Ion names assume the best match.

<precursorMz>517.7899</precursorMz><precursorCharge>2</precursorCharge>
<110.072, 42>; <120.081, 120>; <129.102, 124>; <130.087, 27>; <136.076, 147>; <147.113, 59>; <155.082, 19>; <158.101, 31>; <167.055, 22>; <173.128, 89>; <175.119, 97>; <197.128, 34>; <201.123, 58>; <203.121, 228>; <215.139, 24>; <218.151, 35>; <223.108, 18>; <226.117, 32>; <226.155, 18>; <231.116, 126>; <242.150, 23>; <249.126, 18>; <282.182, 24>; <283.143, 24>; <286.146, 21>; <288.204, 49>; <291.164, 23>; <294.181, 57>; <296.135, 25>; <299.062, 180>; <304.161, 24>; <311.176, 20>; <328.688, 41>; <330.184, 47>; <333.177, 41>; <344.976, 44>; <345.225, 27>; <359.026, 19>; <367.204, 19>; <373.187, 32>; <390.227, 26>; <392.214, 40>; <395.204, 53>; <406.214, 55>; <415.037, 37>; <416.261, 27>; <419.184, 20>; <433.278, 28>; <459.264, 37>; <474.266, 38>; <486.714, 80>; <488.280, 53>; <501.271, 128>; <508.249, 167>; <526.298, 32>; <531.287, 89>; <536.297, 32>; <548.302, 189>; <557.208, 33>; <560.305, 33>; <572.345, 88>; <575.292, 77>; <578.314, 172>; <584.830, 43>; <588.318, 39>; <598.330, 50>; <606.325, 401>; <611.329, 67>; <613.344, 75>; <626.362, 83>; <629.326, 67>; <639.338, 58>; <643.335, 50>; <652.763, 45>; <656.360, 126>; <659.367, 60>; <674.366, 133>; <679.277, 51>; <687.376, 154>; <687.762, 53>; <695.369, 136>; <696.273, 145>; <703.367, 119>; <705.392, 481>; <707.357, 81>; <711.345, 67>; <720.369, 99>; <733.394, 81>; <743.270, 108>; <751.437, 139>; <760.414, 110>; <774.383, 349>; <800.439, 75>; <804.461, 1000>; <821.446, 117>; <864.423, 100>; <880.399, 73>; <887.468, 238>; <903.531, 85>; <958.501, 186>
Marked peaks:
120.081 → imm. F
129.102 → y1-H2O
130.087 → y1-NH3
147.113 → y1
203.121 → a2
231.116 → b2
294.181 → y2
330.184 → b3
373.187 → int(PQF)
588.318 → y5-H2O
606.325 → y5
613.344 → b6
687.376 → y6-H2O
705.392 → y6
804.461 → y7
903.531 → y8
Peptide call: MVVVSPQFK [99%]
Mods: none | Matched intensity: 34% | Backbone bonds with an ion: 7 of 8 | Source protein: RNA helicase (PPAR00522_LOCUS7690, A0A7S0UT96) | Order not fixed by the main ion series: S5-P6

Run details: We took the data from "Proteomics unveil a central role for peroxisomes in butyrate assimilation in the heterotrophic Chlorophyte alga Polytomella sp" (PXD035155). Organism of origin: Polytomella sp. SAG 198.80. Conditions of this sample: strain: SAG 198.80; material: cells; medium: HBP medium with butyrate (1 gC/L); time: exponential growth phase. The proteins underwent trypsin digestion. The mass spectrometer used for acquisition was Q Exactive HF.